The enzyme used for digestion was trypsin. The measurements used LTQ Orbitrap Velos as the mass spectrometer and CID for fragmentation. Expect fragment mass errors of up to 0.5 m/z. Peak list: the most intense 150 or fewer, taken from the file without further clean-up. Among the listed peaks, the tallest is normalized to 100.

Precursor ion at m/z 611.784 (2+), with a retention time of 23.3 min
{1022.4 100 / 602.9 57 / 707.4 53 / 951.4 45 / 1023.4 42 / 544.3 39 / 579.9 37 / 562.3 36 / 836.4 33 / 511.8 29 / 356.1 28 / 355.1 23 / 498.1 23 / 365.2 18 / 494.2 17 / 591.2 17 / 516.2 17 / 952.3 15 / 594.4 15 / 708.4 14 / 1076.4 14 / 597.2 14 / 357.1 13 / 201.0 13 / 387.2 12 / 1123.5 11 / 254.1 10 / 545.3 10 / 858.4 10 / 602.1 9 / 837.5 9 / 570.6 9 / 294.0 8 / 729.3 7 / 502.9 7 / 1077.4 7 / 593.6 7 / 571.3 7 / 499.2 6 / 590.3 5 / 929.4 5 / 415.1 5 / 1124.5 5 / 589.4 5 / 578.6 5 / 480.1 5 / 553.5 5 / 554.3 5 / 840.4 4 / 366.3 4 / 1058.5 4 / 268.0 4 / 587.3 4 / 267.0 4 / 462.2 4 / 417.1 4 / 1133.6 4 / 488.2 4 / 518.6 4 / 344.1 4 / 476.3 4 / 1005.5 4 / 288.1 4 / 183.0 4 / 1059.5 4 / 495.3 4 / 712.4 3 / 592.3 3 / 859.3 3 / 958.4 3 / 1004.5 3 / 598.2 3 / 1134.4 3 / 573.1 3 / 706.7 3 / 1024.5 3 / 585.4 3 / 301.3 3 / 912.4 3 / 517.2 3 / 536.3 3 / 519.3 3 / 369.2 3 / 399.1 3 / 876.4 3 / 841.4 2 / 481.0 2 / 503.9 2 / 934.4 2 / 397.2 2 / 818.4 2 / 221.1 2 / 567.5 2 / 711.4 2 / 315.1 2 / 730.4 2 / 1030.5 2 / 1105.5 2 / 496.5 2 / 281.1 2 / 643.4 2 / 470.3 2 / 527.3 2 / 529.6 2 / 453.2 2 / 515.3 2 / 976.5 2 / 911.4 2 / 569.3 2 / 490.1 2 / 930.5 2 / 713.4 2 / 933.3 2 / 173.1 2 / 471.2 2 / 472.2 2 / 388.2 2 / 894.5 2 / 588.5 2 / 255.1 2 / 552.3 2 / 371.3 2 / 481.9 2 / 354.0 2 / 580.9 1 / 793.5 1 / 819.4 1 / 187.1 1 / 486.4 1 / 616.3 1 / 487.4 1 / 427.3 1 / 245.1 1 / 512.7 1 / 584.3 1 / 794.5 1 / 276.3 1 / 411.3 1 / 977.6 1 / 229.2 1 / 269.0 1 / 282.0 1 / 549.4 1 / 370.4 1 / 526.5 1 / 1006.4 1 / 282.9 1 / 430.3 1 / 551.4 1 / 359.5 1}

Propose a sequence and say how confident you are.
VTADEVNEAM[+15.9949]K
Estimated confidence: 99%

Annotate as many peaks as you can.
294.0 y2+ +M[+15.9949]K, 365.2 y3+ +A, 494.2 y4+ +E, 707.4 y6+ +VN, 836.4 y7+ +E, 951.4 y8+ +D, 1022.4 y9+ +A, 511.8 y9++, 1123.5 y10+ +T, 562.3 y10++, 201.0 b2+ +VT, 387.2 b4+ +AD, 516.2 b5+ +E, 729.3 b7+ +VN, 858.4 b8+ +E, 929.4 b9+ +A, 1076.4 b10+ +M[+15.9949], 590.3 y5-H2O+, 591.2 y5-NH3+, 818.4 y7-H2O+, 934.4 y8-NH3+, 1004.5 y9-H2O+, 183.0 b2-H2O+, 254.1 b3-H2O+, 369.2 b4-H2O+, 498.1 b5-H2O+, 597.2 b6-H2O+, 712.4 b7-NH3+, 840.4 b8-H2O+, 912.4 b9-NH3+, 1058.5 b10-H2O+, 488.2 a5+, 587.3 a6+, 602.9 prec-H2O++, 366.3 y3+ isotope, 388.2 b4+ isotope, 495.3 y4+ isotope, 499.2 b5-H2O+ isotope, 517.2 b5+ isotope, 592.3 y5-NH3+ isotope, 598.2 b6-H2O+ isotope, 708.4 y6+ isotope, 713.4 b7-NH3+ isotope, 730.4 b7+ isotope, 837.5 y7+ isotope, 859.3 b8+ isotope, 930.5 b9+ isotope, 952.3 y8+ isotope, 1023.4 y9+ isotope, 1077.4 b10+ isotope, 1124.5 y10+ isotope

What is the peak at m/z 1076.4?
Peak m/z 1076.4 -> b10+: the first 10 residues (VTADEVNEAM), charge 1+.

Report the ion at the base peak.
The peak at m/z 1022.4 is the ion y9+, which here means the last 9 residues (ADEVNEAMK), charge 1+.

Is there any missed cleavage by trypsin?
Zero missed sites.